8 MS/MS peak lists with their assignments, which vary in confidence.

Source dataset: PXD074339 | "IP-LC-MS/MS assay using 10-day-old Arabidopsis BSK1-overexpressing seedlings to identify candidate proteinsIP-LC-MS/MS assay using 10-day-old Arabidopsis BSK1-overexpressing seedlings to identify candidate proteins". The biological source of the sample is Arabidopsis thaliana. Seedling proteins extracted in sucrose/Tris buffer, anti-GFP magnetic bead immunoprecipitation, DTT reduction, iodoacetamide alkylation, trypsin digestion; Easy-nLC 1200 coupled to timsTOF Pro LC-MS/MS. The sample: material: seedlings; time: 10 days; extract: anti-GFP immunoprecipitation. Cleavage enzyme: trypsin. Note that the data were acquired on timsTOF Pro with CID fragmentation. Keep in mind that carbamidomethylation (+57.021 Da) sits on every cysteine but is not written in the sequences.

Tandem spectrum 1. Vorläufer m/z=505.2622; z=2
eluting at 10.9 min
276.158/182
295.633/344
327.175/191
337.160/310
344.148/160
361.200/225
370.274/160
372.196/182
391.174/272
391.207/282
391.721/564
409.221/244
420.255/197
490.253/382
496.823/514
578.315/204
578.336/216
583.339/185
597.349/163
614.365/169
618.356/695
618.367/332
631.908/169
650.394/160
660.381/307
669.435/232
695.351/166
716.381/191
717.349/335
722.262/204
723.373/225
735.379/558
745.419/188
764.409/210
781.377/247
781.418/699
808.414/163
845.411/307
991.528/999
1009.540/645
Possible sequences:
1) EVYKVDEK [70%]
Matched peaks:
276.158/182 "y2"
295.633/344 "none"
327.175/191 "none"
337.160/310 "none"
344.148/160 "internal VDE"
361.200/225 "none"
370.274/160 "none"
372.196/182 "none"
391.174/272 "none"
391.207/282 "y6(2+)"
391.721/564 "none"
409.221/244 "none"
420.255/197 "none"
490.253/382 "y4"
496.823/514 "none"
578.315/204 "none"
578.336/216 "none"
583.339/185 "none"
597.349/163 "none"
614.365/169 "none"
618.356/695 "y5"
618.367/332 "none"
631.908/169 "none"
650.394/160 "none"
660.381/307 "none"
669.435/232 "none"
695.351/166 "none"
716.381/191 "b6-H2O"
717.349/335 "b6-NH3"
722.262/204 "none"
723.373/225 "none"
735.379/558 "none"
745.419/188 "none"
764.409/210 "none"
781.377/247 "none"
781.418/699 "y6"
808.414/163 "none"
845.411/307 "b7-H2O"
991.528/999 "none"
1009.540/645 "none"

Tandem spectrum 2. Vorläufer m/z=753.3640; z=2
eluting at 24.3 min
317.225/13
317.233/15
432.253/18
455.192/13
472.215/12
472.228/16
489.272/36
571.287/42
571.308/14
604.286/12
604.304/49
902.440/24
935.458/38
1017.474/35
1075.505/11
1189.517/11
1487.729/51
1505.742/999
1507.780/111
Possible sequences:
1) GCKCPPGFIGDGLK [60%]
Matched peaks:
317.225/13 "y3"
317.233/15 "none"
432.253/18 "y4"
455.192/13 "none"
472.215/12 "none"
472.228/16 "none"
489.272/36 "y5"
571.287/42 "none"
571.308/14 "none"
604.286/12 "none"
604.304/49 "none"
902.440/24 "none"
935.458/38 "none"
1017.474/35 "b9"
1075.505/11 "none"
1189.517/11 "b11"
1487.729/51 "none"
1505.742/999 "precursor"
1507.780/111 "none"

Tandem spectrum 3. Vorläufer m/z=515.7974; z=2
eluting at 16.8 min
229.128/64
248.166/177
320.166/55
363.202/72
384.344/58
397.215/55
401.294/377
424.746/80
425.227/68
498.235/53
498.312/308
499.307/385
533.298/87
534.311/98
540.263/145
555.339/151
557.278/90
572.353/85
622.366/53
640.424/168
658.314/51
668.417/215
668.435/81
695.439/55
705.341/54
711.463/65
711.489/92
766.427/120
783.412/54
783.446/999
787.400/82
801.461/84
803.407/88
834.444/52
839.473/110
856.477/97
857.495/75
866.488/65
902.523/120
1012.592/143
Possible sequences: unassigned

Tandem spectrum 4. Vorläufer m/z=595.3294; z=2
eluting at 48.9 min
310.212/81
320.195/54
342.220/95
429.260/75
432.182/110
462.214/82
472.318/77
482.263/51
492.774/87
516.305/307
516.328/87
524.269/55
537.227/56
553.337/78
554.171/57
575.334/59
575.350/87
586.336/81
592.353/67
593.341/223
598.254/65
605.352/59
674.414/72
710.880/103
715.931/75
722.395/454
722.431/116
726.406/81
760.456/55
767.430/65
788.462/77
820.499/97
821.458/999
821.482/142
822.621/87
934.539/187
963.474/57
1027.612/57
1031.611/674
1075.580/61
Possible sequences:
1) GTPIVEFLGTR [95%]
Matched peaks:
310.212/81 "none"
320.195/54 "none"
342.220/95 "none"
429.260/75 "none"
432.182/110 "none"
462.214/82 "none"
472.318/77 "none"
482.263/51 "none"
492.774/87 "none"
516.305/307 "y9(2+)"
516.328/87 "none"
524.269/55 "none"
537.227/56 "none"
553.337/78 "none"
554.171/57 "none"
575.334/59 "y5-H2O"
575.350/87 "none"
586.336/81 "precursor-H2O(2+)"
592.353/67 "none"
593.341/223 "y5"
598.254/65 "none"
605.352/59 "none"
674.414/72 "none"
710.880/103 "none"
715.931/75 "none"
722.395/454 "y6"
722.431/116 "none"
726.406/81 "none"
760.456/55 "none"
767.430/65 "none"
788.462/77 "none"
820.499/97 "none"
821.458/999 "y7"
821.482/142 "none"
822.621/87 "none"
934.539/187 "y8"
963.474/57 "none"
1027.612/57 "none"
1031.611/674 "y9"
1075.580/61 "none"

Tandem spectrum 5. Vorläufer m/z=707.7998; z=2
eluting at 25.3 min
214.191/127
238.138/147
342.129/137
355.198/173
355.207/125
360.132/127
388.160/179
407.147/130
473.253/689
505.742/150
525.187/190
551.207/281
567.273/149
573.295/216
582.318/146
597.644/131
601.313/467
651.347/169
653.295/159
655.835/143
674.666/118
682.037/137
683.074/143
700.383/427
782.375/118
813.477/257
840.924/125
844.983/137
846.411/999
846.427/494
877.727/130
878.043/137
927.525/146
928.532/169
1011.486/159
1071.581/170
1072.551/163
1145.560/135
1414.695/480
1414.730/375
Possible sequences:
1) SGCTYPEKPDFN [55%]
Matched peaks:
214.191/127 "none"
238.138/147 "none"
342.129/137 "none"
355.198/173 "none"
355.207/125 "none"
360.132/127 "none"
388.160/179 "none"
407.147/130 "none"
473.253/689 "none"
505.742/150 "none"
525.187/190 "none"
551.207/281 "none"
567.273/149 "none"
573.295/216 "none"
582.318/146 "none"
597.644/131 "none"
601.313/467 "none"
651.347/169 "none"
653.295/159 "none"
655.835/143 "none"
674.666/118 "none"
682.037/137 "none"
683.074/143 "none"
700.383/427 "none"
782.375/118 "none"
813.477/257 "none"
840.924/125 "none"
844.983/137 "none"
846.411/999 "y7"
846.427/494 "none"
877.727/130 "none"
878.043/137 "none"
927.525/146 "none"
928.532/169 "none"
1011.486/159 "none"
1071.581/170 "none"
1072.551/163 "none"
1145.560/135 "none"
1414.695/480 "none"
1414.730/375 "none"

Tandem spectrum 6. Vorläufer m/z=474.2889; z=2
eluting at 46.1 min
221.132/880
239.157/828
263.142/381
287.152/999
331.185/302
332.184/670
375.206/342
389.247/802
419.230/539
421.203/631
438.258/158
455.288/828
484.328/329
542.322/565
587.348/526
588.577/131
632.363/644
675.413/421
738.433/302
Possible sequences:
1) GKSLVGMKK [55%]
Matched peaks:
221.132/880 "none"
239.157/828 "none"
263.142/381 "none"
287.152/999 "none"
331.185/302 "none"
332.184/670 "none"
375.206/342 "none"
389.247/802 "none"
419.230/539 "none"
421.203/631 "none"
438.258/158 "none"
455.288/828 "none"
484.328/329 "none"
542.322/565 "b6"
587.348/526 "none"
588.577/131 "none"
632.363/644 "none"
675.413/421 "y6"
738.433/302 "none"

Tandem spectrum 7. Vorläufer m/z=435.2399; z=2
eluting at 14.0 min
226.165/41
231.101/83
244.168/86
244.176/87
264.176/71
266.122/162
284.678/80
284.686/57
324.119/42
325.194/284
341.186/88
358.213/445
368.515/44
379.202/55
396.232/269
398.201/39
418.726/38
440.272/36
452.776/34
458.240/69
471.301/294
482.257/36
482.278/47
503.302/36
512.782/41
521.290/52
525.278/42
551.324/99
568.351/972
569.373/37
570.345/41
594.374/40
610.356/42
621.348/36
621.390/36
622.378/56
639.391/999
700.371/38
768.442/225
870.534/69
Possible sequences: none found

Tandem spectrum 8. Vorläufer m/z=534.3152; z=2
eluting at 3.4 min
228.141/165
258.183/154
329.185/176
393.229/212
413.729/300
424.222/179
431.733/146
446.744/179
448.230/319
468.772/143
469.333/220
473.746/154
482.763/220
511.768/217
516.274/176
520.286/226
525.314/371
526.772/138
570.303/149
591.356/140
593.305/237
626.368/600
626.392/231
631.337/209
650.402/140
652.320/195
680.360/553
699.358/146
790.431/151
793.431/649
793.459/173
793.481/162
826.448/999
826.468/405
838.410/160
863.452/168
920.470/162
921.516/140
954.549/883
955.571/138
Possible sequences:
1) LKAEHVDKK [65%]
Matched peaks:
228.141/165 "none"
258.183/154 "y2-NH3"
329.185/176 "internal KAE"
393.229/212 "none"
413.729/300 "y7(2+)"
424.222/179 "none"
431.733/146 "none"
446.744/179 "none"
448.230/319 "none"
468.772/143 "y8-H2O(2+)"
469.333/220 "none"
473.746/154 "none"
482.763/220 "none"
511.768/217 "none"
516.274/176 "none"
520.286/226 "none"
525.314/371 "precursor-H2O(2+)"
526.772/138 "none"
570.303/149 "none"
591.356/140 "none"
593.305/237 "none"
626.368/600 "y5"
626.392/231 "none"
631.337/209 "none"
650.402/140 "none"
652.320/195 "none"
680.360/553 "none"
699.358/146 "none"
790.431/151 "none"
793.431/649 "b7"
793.459/173 "none"
793.481/162 "none"
826.448/999 "y7"
826.468/405 "none"
838.410/160 "none"
863.452/168 "none"
920.470/162 "none"
921.516/140 "b8"
954.549/883 "y8"
955.571/138 "none"